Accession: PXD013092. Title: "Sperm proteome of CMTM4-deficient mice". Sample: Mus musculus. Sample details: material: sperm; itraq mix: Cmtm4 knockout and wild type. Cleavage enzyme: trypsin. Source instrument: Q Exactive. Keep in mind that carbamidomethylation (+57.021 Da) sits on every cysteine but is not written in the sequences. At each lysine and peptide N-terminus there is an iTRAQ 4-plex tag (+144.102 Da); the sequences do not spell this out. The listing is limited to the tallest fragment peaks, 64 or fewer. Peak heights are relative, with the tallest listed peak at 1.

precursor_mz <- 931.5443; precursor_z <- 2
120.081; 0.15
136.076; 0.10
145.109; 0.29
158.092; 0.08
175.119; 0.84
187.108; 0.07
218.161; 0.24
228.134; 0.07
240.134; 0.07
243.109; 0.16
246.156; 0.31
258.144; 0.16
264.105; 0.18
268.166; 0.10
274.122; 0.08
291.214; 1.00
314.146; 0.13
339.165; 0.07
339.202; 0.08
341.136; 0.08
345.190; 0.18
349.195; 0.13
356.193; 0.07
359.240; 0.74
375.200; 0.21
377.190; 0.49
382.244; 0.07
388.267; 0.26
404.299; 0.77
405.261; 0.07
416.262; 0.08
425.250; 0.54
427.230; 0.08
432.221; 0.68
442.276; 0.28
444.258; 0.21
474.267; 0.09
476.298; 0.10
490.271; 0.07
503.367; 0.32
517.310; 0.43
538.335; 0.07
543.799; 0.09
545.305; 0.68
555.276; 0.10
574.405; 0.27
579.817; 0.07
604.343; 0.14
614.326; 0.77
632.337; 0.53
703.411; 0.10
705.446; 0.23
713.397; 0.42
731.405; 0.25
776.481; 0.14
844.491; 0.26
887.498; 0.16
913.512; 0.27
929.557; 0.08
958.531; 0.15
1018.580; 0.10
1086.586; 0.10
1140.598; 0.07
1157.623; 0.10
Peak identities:
mz,ion
291.214,y1
404.299,y2
503.367,y3
574.405,y4
705.446,y5
776.481,y6
1018.580,y8
246.156,b1
375.200,b2
432.221,b3
545.305,b4
632.337,b5
731.405,b6
844.491,b7
958.531,b8
1086.586,b9
1157.623,b10
444.258,y7-17^2
614.326,b5-18
713.397,b6-18
1140.598,b10-17
218.161,a1
517.310,a4
604.343,a5
703.411,a6
187.108,int. SV
228.134,int. LN
240.134,int. GLS-18
243.109,int. NQ
258.144,int. GLS
274.122,int. AMA
314.146,int. NQA
356.193,int. LNQ
427.230,int. LNQA
145.109,whole tag
Possible peptides:
1) TEGLSVLNQAMAVIK (confidence 90%)
Formula: C76[13C]6H144N20[15N]2O24S
Precursor mass error: +8.3 ppm
Stretches of unproven order: none